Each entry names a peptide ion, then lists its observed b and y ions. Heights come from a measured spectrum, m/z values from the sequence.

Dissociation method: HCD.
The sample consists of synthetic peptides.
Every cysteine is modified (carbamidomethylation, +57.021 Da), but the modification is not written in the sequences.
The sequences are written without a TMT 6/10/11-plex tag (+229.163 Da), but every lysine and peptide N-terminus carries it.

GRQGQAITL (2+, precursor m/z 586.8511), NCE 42
-----
1. 132.10, 161 = y1
2. 233.15, 447 = y2
3. 287.19, 18 = b1
4. 314.69, 268 = b4 2+
5. 378.72, 625 = b5 2+
6. 414.24, 1000 = b6 2+
7. 443.29, 89 = b2
8. 470.78, 393 = b7 2+
9. 521.30, 161 = b8 2+
10. 628.37, 107 = b4
11. 756.43, 196 = b5
12. 827.47, 303 = b6
13. 940.55, 54 = b7
-----

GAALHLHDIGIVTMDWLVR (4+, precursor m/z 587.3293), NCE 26
-----
1. 175.12, 100 = y1
2. 274.19, 70 = y2
3. 340.21, 40 = b5 2+
4. 348.86, 20 = b8 3+
5. 387.27, 110 = y3
6. 396.75, 30 = b6 2+
7. 405.57, 60 = b10 3+
8. 410.21, 10 = y6 2+
9. 429.27, 20 = b3
10. 443.26, 20 = b11 3+
11. 460.74, 20 = y7 2+
12. 465.28, 80 = b7 2+
13. 476.28, 10 = b12 3+
14. 509.97, 90 = b13 3+
15. 522.79, 280 = b8 2+
16. 542.35, 50 = b4
17. 573.35, 300 = y4
18. 579.34, 210 = b9 2+
19. 607.85, 1000 = b10 2+
20. 664.39, 630 = b11 2+
21. 679.41, 60 = b5
22. 688.38, 460 = y5
23. 713.92, 210 = b12 2+
24. 764.45, 50 = b13 2+
25. 792.49, 80 = b6
26. 819.42, 240 = y6
27. 887.48, 80 = b15 2+
28. 920.47, 400 = y7
29. 1019.53, 60 = y8
-----

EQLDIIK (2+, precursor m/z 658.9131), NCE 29
-----
1. 359.21, 350 = b1
2. 376.28, 470 = y1
3. 487.27, 260 = b2
4. 489.36, 220 = y2
5. 600.36, 300 = b3
6. 602.44, 990 = y3
7. 715.38, 1000 = b4
8. 717.47, 280 = y4
9. 828.47, 290 = b5
10. 830.55, 180 = y5
11. 941.55, 360 = b6
12. 958.61, 210 = y6
-----

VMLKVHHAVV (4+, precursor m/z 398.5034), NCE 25
-----
1. 118.09, 160 = y1
2. 217.15, 10 = y2
3. 329.24, 10 = b1
4. 389.59, 30 = b6 3+
5. 435.27, 580 = b7 3+
6. 458.95, 1000 = b8 3+
7. 460.28, 40 = b2
8. 465.81, 70 = b4 2+
9. 491.98, 360 = b9 3+
10. 509.82, 10 = y7 2+
11. 515.35, 60 = b5 2+
12. 583.88, 420 = b6 2+
13. 652.41, 20 = b7 2+
-----

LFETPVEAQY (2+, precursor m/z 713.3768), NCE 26
-----
1. 182.08, 50 = y1
2. 310.14, 180 = y2
3. 343.25, 30 = b1
4. 381.18, 60 = y3
5. 490.32, 30 = b2
6. 510.22, 20 = y4
7. 619.37, 150 = b3
8. 706.34, 50 = y6
9. 720.41, 1000 = b4
10. 817.47, 20 = b5
11. 916.53, 730 = b6
12. 1045.58, 720 = b7
13. 1116.61, 530 = b8
14. 1244.67, 40 = b9
-----

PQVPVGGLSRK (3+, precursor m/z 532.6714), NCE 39
-----
1. 376.28, 330 = y1
2. 395.26, 20 = y5 2+
3. 423.77, 40 = y6 2+
4. 455.28, 700 = b2
5. 521.83, 280 = y8 2+
6. 532.38, 70 = y2
7. 554.35, 710 = b3
8. 571.37, 80 = y9 2+
9. 610.87, 20 = b10 2+
10. 635.40, 30 = y10 2+
11. 651.40, 40 = b4
12. 750.47, 50 = b5
13. 789.51, 30 = y5
14. 807.49, 40 = b6
15. 846.54, 130 = y6
16. 864.51, 110 = b7
17. 945.60, 70 = y7
18. 977.60, 30 = b8
19. 1042.66, 1000 = y8
20. 1141.73, 90 = y9
21. 1269.78, 70 = y10
-----

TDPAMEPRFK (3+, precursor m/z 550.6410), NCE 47
-----
1. 331.22, 170 = b1
2. 340.23, 20 = y3 2+
3. 376.28, 250 = y1
4. 388.75, 560 = y4 2+
5. 446.24, 1000 = b2
6. 518.79, 10 = y6 2+
7. 523.34, 300 = y2
8. 543.30, 120 = b3
9. 602.84, 280 = y8 2+
10. 614.33, 350 = b4
11. 745.38, 90 = b5
12. 776.50, 50 = y4
13. 874.42, 30 = b6
14. 1204.67, 10 = y8
-----

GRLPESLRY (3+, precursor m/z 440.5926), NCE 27
-----
1. 182.08, 267 = y1
2. 222.15, 544 = b2 2+
3. 278.69, 178 = b3 2+
4. 287.19, 33 = b1
5. 338.18, 56 = y2
6. 382.70, 567 = y6 2+
7. 391.74, 522 = b5 2+
8. 435.26, 711 = b6 2+
9. 439.24, 78 = y7 2+
10. 443.29, 33 = b2
11. 451.27, 167 = y3
12. 491.80, 500 = b7 2+
13. 538.30, 1000 = y4
14. 667.34, 444 = y5
15. 764.39, 811 = y6
16. 877.48, 156 = y7
-----

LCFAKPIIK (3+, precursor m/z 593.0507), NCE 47
-----
1. 343.25, 580 = b1
2. 376.28, 1000 = y1
3. 489.36, 560 = y2
4. 503.28, 550 = b2
5. 528.88, 70 = y5 2+
6. 539.83, 290 = b5 2+
7. 588.35, 60 = b6 2+
8. 602.44, 120 = y3
9. 637.93, 30 = y7 2+
10. 644.90, 60 = b7 2+
11. 650.35, 360 = b3
12. 699.50, 790 = y4
13. 717.95, 40 = y8 2+
14. 721.39, 330 = b4
-----

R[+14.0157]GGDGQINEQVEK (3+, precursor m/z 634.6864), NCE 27
-----
1. 315.18, 430 = b4 2+
2. 366.73, 30 = y4 2+
3. 376.28, 130 = y1
4. 407.72, 70 = b6 2+
5. 431.25, 20 = y5 2+
6. 464.26, 170 = b7 2+
7. 488.27, 40 = y6 2+
8. 505.32, 480 = y2
9. 521.29, 230 = b8 2+
10. 585.81, 400 = b9 2+
11. 604.39, 400 = y3
12. 629.36, 1000 = b4
13. 649.84, 680 = b10 2+
14. 699.37, 410 = b11 2+
15. 732.45, 190 = y4
16. 763.89, 60 = b12 2+
17. 814.44, 60 = b6
18. 861.49, 100 = y5
19. 927.52, 80 = b7
20. 975.53, 70 = y6
21. 1041.56, 40 = b8
22. 1170.61, 40 = b9
23. 1273.69, 80 = y9
-----

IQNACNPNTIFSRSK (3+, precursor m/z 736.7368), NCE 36
-----
1. 310.21, 30 = y3 2+
2. 343.25, 750 = b1
3. 353.72, 40 = y4 2+
4. 376.28, 340 = y1
5. 427.26, 80 = y5 2+
6. 463.31, 370 = y2
7. 471.31, 420 = b2
8. 483.80, 80 = y6 2+
9. 534.32, 80 = y7 2+
10. 585.36, 400 = b3
11. 619.41, 30 = y3
12. 639.87, 620 = y9 2+
13. 656.39, 420 = b4
14. 696.89, 190 = y10 2+
15. 706.44, 150 = y4
16. 776.91, 290 = y11 2+
17. 812.43, 260 = y12 2+
18. 816.42, 420 = b5
19. 853.51, 290 = y5
20. 869.45, 400 = y13 2+
21. 873.45, 110 = b13 2+
22. 916.97, 100 = b14 2+
23. 930.47, 1000 = b6
24. 933.48, 930 = y14 2+
25. 966.59, 150 = y6
26. 1067.64, 170 = y7
27. 1141.56, 90 = b8
28. 1181.68, 90 = y8
29. 1242.61, 90 = b9
30. 1278.74, 510 = y9
31. 1355.69, 40 = b10
32. 1392.78, 130 = y10
33. 1552.81, 110 = y11
34. 1623.85, 50 = y12
35. 1737.89, 40 = y13
-----